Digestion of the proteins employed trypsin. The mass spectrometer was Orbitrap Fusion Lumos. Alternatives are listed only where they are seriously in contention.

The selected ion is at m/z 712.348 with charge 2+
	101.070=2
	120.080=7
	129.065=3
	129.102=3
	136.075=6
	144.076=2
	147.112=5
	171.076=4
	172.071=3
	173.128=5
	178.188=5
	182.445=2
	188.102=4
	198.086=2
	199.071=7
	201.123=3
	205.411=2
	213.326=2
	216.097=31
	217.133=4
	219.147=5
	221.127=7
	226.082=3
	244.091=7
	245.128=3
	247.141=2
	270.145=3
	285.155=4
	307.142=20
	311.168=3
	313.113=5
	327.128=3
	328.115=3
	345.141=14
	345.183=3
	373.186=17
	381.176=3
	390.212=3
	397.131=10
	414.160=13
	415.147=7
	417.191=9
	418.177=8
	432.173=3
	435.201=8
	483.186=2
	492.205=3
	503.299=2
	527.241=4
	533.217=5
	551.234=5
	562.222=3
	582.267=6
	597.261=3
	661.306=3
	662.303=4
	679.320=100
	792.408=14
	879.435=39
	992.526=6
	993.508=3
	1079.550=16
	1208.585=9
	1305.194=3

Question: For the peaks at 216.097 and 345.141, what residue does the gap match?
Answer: Observed difference: 129.044. Matching residue: glutamate (E). Residue mass: 129.043.

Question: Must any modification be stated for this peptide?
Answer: Yes. What should be reported: carbamidomethylation on C11.

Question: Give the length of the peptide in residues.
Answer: Number of residues: 12.

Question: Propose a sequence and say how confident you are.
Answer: TNESISLPFQC[Carbamidomethyl]K (confidence 0.99)

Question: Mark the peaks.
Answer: 147.112 = y1 | 307.142 = y2 | 435.201 = y3 | 582.267 = y4 | 679.320 = y5 | 792.408 = y6 | 879.435 = y7 | 992.526 = y8 | 1079.550 = y9 | 1208.585 = y10 | 216.097 = b2 | 345.141 = b3 | 432.173 = b4 | 129.102 = y1-H2O | 417.191 = y3-H2O | 418.177 = y3-NH3 | 662.303 = y5-NH3 | 198.086 = b2-H2O | 199.071 = b2-NH3 | 327.128 = b3-H2O | 328.115 = b3-NH3 | 414.160 = b4-H2O | 415.147 = b4-NH3 | 527.241 = b5-H2O | 188.102 = a2 | 173.128 = int(SI-CO) | 201.123 = int(SI) | 217.133 = int(PF-CO) | 226.082 = int(NE-H2O) | 244.091 = int(NE) | 245.128 = int(PF) | 373.186 = int(PFQ) | 533.217 = int(PFQC[Carbamidomethyl]) | 101.070 = immonium Q | 120.080 = immonium F

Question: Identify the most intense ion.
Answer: m/z 679.320, ion y5, the last 5 residues (PFQCK), charge 1+.

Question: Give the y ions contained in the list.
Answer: y1, y2, y3, y4, y5, y6, y7, y8, y9 and y10.

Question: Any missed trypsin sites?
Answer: No missed cleavages.

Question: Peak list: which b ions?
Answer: b2, b3 and b4.